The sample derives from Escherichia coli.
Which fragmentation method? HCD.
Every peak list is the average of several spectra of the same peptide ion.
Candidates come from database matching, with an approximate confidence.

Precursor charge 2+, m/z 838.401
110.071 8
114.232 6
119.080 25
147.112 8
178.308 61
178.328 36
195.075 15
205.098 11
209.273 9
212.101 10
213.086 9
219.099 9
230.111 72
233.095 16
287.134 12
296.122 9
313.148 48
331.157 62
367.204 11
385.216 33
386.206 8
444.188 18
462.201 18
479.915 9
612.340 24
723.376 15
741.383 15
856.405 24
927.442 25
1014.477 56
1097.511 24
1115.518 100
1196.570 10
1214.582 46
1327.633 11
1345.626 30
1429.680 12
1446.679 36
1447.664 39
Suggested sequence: TQTMVTSADEGGLHTK - very strong
PTMs: none
Elemental formula: C68H114N20O27S
Intensity explained: 79%
Taxon: Escherichia coli
Order not shown by the fragments: T1-Q2, G11-L13, H14-T15
Annotation: {"110.071": "immonium H", "147.112": "y1", "205.098": "int(TM-CO)", "212.101": "b2-H2O", "213.086": "b2-NH3", "230.111": "b2", "233.095": "int(TM)", "313.148": "b3-H2O", "331.157": "b3", "367.204": "y3-H2O", "385.216": "y3", "444.188": "b4-H2O", "462.201": "b4", "612.340": "y6", "723.376": "y7-H2O", "741.383": "y7", "856.405": "y8", "927.442": "y9", "1014.477": "y10", "1097.511": "y11-H2O", "1115.518": "y11", "1196.570": "y12-H2O", "1214.582": "y12", "1327.633": "y13-H2O", "1345.626": "y13", "1446.679": "y14", "1447.664": "y14 isotope"}